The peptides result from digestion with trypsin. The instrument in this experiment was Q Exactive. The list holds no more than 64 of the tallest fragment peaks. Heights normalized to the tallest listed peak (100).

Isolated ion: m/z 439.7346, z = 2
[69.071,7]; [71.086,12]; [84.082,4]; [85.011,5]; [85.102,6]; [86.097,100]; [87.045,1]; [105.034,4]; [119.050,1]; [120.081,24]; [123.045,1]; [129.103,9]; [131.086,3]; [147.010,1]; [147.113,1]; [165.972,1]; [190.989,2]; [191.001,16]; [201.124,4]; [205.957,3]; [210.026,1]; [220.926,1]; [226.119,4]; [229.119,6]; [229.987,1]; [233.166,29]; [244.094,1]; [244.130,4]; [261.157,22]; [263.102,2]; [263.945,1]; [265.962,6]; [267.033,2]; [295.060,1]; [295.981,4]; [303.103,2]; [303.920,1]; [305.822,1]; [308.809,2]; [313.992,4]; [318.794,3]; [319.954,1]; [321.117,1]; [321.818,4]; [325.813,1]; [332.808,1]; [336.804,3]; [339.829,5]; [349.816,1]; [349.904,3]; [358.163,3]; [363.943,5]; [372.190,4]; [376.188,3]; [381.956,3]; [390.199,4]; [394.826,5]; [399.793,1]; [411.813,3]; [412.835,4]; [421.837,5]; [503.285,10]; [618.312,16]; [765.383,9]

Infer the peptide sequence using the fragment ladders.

Taking the precursor at m/z 439.7346 with its charge of 2+, we get a neutral mass of 877.455 Da.

y ions: C-terminus first, starting mass water plus a proton (19.018):
y1 147.113: +128.095 = K
y3 390.199: +243.086 = a gap that may be D + Q, or E + N, or G + W (this step gives no order)
y4 503.285: +113.086 = L/I
y6 765.383: +262.098 = a gap that may be D + F, or M + M (this step gives no order)
Delta (MH+ - last y): 113.08 = L/I

b series, N-terminal end first, starting from the mass of a proton (1.007):
b2 261.157: +260.150 = a gap that may be F + L/I (this step gives no order)
b3 376.188: +115.031 = D
b5 618.312: +242.124 = a gap that may be E + L/I, or K + N (this step gives no order)
MH+ less water exceeds the last b ion by 242.14, corresponding to a gap that may be E + L/I, or K + N (this step gives no order)

The complement of y 765.383 lies 147.07 from b 261.157: F
The complement of y 390.199 lies 129.04 from b 618.312: E
The complement of y 147.113 lies 114.04 from b 618.312: N

The peptide assignment is IFDLENK, for which the calculated mass is 877.455 Da. Telling L from I takes more than these masses.

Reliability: secure
Fragment annotation: 147.113 [y1], 390.199 [y3], 503.285 [y4], 765.383 [y6], 261.157 [b2], 376.188 [b3], 618.312 [b5], 129.103 [y1-18], 244.130 [y2-17], 372.190 [y3-18], 233.166 [a2], 201.124 [DL-28 internal], 229.119 [DL internal], 244.094 [EN internal], 263.102 [FD internal], 358.163 [DLE internal], 84.082 [K-17 immonium], 86.097 [L/I immonium], 120.081 [F immonium]